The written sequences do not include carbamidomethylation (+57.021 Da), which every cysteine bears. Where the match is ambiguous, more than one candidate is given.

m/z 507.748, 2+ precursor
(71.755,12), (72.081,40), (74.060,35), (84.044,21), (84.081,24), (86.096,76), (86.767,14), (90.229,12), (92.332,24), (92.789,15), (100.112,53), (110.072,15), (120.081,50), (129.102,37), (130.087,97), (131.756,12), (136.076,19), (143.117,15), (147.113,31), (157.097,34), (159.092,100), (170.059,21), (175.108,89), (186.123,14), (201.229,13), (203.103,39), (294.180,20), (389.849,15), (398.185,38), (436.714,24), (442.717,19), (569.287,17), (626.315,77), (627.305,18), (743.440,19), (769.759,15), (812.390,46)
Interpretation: TTWGSTSFK
Probability correct: 0.99
Calculated mass: 1013.4818 Da
Share of listed intensity explained: 57%
Bonds covered: 5 of 8
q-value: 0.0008
Precursor neutral mass: 1013.481 Da
Residues the ladder does not order: S5-S7
Peak labels: 74.060 a1; 84.081 Imm-K-NH3; 120.081 Imm-F; 129.102 y1-H2O; 130.087 y1-NH3; 147.113 y1; 159.092 Imm-W; 175.108 a2; 203.103 b2; 294.180 y2; 398.185 y7-NH3++; 569.287 y5; 626.315 y6; 812.390 y7

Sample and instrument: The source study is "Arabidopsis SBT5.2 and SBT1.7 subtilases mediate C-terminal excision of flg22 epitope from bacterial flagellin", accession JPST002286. Sample conditions: organism: Arabidopsis thaliana; strain: Columbia; material: native 2D gel piece of submerged culture medium; genotype: wild type; medium: B5 liquid medium with 1% sucrose; extract: in-gel Lys-C/trypsin digest. Enzymatic digestion was performed using trypsin. Instrument: Q Exactive; fragmentation: HCD.